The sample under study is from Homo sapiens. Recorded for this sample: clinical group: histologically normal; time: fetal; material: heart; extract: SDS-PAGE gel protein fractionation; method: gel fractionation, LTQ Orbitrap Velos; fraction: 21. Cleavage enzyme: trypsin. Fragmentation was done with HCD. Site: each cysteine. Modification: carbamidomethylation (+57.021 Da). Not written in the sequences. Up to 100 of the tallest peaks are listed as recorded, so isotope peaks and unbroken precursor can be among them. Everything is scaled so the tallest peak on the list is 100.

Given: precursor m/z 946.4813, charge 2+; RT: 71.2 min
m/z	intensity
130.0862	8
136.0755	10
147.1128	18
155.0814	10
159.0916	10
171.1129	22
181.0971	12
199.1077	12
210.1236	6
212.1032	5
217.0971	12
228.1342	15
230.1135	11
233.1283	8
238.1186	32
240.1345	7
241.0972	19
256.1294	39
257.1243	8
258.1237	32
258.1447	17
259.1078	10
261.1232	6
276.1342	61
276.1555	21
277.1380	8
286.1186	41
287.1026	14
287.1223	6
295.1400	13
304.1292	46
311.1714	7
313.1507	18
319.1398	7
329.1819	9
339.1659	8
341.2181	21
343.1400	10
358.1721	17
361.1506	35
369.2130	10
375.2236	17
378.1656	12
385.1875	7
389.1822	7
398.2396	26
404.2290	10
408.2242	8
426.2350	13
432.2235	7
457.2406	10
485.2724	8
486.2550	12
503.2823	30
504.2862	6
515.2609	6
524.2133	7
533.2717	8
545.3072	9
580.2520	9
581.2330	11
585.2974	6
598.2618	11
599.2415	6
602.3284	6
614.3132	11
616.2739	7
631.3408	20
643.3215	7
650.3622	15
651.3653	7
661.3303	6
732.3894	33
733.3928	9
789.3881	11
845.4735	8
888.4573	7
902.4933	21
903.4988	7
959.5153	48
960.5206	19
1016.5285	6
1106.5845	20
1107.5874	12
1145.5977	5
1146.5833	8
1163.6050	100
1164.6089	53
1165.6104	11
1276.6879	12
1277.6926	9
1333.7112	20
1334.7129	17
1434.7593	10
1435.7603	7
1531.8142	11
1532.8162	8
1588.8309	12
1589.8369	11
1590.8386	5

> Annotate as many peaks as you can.
147.1128 y1 +K; 276.1555 y2 +E; 375.2236 y3 +V; 503.2823 y4 +Q; 631.3408 y5 +Q; 732.3894 y6 +T; 845.4735 y7 +L; 902.4933 y8 +G; 959.5153 y9 +G; 1106.5845 y10 +F; 1163.6050 y11 +G; 1276.6879 y12 +I; 1333.7112 y13 +G; 1434.7593 y14 +T; 1531.8142 y15 +P; 1588.8309 y16 +G; 304.1292 b2 +[Acetyl]-NF; 361.1506 b3 +G; 616.2739 b6 +PTG; 130.0862 y1-NH3; 258.1447 y2-H2O; 485.2724 y4-H2O; 486.2550 y4-NH3; 614.3132 y5-NH3; 1145.5977 y11-H2O; 1146.5833 y11-NH3; 286.1186 b2-H2O; 287.1026 b2-NH3; 343.1400 b3-H2O; 598.2618 b6-H2O; 599.2415 b6-NH3; 276.1342 a2; 155.0814 internal-GP; 171.1129 internal-GI; 181.0971 internal-PT-H2O; 199.1077 internal-PT; 212.1032 internal-TQ-H2O; 228.1342 internal-QV; 230.1135 internal-TQ; 238.1186 internal-GPT-H2O; 256.1294 internal-GPT; 257.1243 internal-QQ; 313.1507 internal-GPTG; 319.1398 internal-GFGG; 329.1819 internal-TGIG; 358.1721 internal-TQQ; 369.2130 internal-PTGI; 426.2350 internal-PTGIG; 457.2406 internal-TQQV; 277.1380 a2 isotope; 287.1223 b2-H2O isotope; 504.2862 y4 isotope; 733.3928 y6 isotope; 903.4988 y8 isotope; 960.5206 y9 isotope; 1107.5874 y10 isotope; 1164.6089 y11 isotope; 1165.6104 y11 2nd isotope; 1277.6926 y12 isotope; 1334.7129 y13 isotope; 1435.7603 y14 isotope; 1532.8162 y15 isotope; 1589.8369 y16 isotope; 1590.8386 y16 2nd isotope

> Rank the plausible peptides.
  [Acetyl]-NFGPTGIGFGGLTQQVEK (confident)